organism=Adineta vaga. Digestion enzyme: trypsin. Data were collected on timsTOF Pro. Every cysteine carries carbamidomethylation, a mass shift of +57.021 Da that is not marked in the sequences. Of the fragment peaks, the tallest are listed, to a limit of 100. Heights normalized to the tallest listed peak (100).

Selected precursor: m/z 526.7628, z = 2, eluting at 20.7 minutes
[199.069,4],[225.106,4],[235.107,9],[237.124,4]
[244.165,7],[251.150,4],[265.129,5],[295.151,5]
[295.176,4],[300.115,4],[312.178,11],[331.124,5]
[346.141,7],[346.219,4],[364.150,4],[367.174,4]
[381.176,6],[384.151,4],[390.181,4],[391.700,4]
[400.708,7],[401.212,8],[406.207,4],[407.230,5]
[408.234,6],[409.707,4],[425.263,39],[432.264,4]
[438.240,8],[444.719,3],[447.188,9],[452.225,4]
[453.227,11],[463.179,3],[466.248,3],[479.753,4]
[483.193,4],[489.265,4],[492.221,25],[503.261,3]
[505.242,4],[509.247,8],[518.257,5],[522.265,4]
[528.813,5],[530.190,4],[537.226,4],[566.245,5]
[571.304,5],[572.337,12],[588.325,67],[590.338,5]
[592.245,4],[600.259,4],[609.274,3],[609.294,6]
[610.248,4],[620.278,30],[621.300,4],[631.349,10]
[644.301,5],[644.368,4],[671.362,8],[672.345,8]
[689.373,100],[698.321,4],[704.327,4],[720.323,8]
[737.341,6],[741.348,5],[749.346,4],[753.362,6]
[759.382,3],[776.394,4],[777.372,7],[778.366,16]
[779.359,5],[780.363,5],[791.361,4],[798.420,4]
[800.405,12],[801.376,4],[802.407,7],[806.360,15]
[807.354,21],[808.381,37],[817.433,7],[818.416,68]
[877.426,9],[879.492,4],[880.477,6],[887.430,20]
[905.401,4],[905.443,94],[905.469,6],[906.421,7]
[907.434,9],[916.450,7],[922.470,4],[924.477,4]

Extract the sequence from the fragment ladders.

The uncharged mass of the precursor at m/z 526.7628 (2+) is 1051.511 Da.

y fragments, read from the C-terminus, starting with one water and one proton (19.018):
y2 312.178: +293.160 = possibly H + R (order not shown)
y3 425.263: +113.085 = L/I
y4 588.325: +163.062 = Y
y5 689.373: +101.048 = T
y6 818.416: +129.043 = E
y7 905.443: +87.027 = S
The last y ion falls 147.08 short of MH+, which corresponds to F

The b series goes from the N-terminus, and its starting value is a proton (1.007):
b2 235.107: +234.100 = possibly A + Y, or F + S, or H + P (order not shown)
b3 364.150: +129.043 = E
b? 741.348: +377.198 = a gap, left open
What is left from the last b ion to MH+ less water: 293.16 = possibly H + R (order not shown)

Sequence with mass gaps: FSETYL[gap 293.160]. L = Leu or Ile.

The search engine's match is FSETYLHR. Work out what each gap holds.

Gap 293.160 -> HR (293.160)
The whole peptide comes to 1051.509 Da, against 1051.511 measured.

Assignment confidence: firm
Peak annotations:
312.178,y2
425.263,y3
588.325,y4
689.373,y5
818.416,y6
409.707,y6(2+)
905.443,y7
453.227,y7(2+)
235.107,b2
364.150,b3
741.348,b6
295.151,y2-NH3
408.234,y3-NH3
571.304,y4-NH3
671.362,y5-H2O
672.345,y5-NH3
800.405,y6-H2O
400.708,y6-H2O(2+)
887.430,y7-H2O
444.719,y7-NH3(2+)
346.141,b3-H2O
447.188,b4-H2O
610.248,b5-H2O
251.150,int(LH)